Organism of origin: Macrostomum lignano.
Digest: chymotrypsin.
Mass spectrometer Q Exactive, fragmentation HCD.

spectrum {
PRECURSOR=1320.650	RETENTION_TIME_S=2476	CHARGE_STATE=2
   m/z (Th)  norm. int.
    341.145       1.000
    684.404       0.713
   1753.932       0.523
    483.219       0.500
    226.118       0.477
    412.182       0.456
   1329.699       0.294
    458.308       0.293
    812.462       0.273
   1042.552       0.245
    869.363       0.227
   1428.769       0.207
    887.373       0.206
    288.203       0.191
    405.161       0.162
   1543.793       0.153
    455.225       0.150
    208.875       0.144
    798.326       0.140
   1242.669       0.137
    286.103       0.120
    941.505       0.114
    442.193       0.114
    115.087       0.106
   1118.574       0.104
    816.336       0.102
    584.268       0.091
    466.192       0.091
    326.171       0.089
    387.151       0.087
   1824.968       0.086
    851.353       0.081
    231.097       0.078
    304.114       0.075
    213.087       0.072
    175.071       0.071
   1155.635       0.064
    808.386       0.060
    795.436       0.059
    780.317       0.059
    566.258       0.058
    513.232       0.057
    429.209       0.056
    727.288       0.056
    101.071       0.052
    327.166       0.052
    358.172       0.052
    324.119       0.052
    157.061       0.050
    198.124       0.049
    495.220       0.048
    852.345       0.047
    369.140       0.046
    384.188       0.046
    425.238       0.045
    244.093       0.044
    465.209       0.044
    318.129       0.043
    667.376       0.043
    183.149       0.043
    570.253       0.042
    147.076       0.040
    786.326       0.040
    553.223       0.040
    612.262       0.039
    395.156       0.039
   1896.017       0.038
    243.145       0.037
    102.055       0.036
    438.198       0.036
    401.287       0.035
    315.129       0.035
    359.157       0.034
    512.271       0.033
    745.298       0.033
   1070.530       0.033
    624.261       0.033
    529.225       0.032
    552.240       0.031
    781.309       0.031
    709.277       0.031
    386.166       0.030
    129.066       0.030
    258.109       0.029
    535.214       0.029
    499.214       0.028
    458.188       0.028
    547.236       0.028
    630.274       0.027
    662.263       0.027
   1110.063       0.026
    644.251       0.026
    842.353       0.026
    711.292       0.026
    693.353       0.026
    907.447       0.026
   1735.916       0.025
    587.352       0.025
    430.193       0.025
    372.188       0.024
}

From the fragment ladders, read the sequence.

Precursor m/z 1320.650 at 2+ works out to 2639.285 Da neutral mass.

y ladder, starting at 19.018 for water plus a proton, read from the C-terminus:
y2 288.203: +269.185 = maybe L/I + R; order not shown
y3 401.287: +113.084 = L/I
y4 458.308: +57.021 = G
y5 587.352: +129.044 = E
y6 684.404: +97.052 = P
y7 812.462: +128.058 = Q
y8 941.505: +129.043 = E
y9 1042.552: +101.047 = T
y10 1155.635: +113.083 = L/I
y11 1242.669: +87.034 = S
y12 1329.699: +87.030 = S
y13 1428.769: +99.070 = V
y14 1543.793: +115.024 = D
y16 1753.932: +210.139 = maybe L/I + P; order not shown
y17 1824.968: +71.036 = A
y18 1896.017: +71.049 = A
From the final y ion to the whole peptide (MH+): 744.28 = a gap (residues unknown)

b series, read from the N-terminus, starting from a proton (1.007):
b2 175.071: +174.064 = a gap consistent with S + S
b3 304.114: +129.043 = E
b4 405.161: +101.047 = T
b6 630.274: +225.113 = maybe P + Q; order not shown
b7 745.298: +115.024 = D
b8 816.336: +71.038 = A
b9 887.373: +71.037 = A

The steps fix <gap 174.064>ET<gap 225.113>DAA<gap 210.139>DVSSLTEQPEGL<gap 269.185>, where a mass stands for residues that they leave open. Each L may be isoleucine.

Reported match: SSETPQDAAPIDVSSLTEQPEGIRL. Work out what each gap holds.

174.064 = SS (calculated 174.064)
225.113 = PQ (calculated 225.111)
210.139 = PI (calculated 210.137)
269.185 = RL (calculated 269.185)
The peptide's calculated mass is 2639.293 Da.

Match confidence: firm, 99%
Explained peaks: y2 at 288.203 | y3 at 401.287 | y4 at 458.308 | y5 at 587.352 | y6 at 684.404 | y7 at 812.462 | y8 at 941.505 | y9 at 1042.552 | y10 at 1155.635 | y11 at 1242.669 | y12 at 1329.699 | y13 at 1428.769 | y14 at 1543.793 | y16 at 1753.932 | y17 at 1824.968 | y18 at 1896.017 | y21^2 at 1118.574 | b2 at 175.071 | b3 at 304.114 | b4 at 405.161 | b6 at 630.274 | b7 at 745.298 | b8 at 816.336 | b9 at 887.373 | y6-NH3 at 667.376 | y7-NH3 at 795.436 | y16-H2O at 1735.916 | y21-NH3^2 at 1110.063 | b2-H2O at 157.061 | b3-H2O at 286.103 | b4-H2O at 387.151 | b6-H2O at 612.262 | b7-H2O at 727.288 | b8-H2O at 798.326 | b9-H2O at 869.363 | a2 at 147.076 | PQ-CO internal at 198.124 | ET-H2O internal at 213.087 | PQ internal at 226.118 | ET internal at 231.097 | QD internal at 244.093 | EQ internal at 258.109 | QDA internal at 315.129 | SET internal at 318.129 | PID internal at 326.171 | TPQ internal at 327.166 | PQD internal at 341.145 | TEQ internal at 359.157 | QDAA internal at 386.166 | PQDA internal at 412.182 | PIDV internal at 425.238 | TPQD internal at 442.193 | PQDAA internal at 483.219 | PIDVS internal at 512.271 | imm Q at 101.071 | imm E at 102.055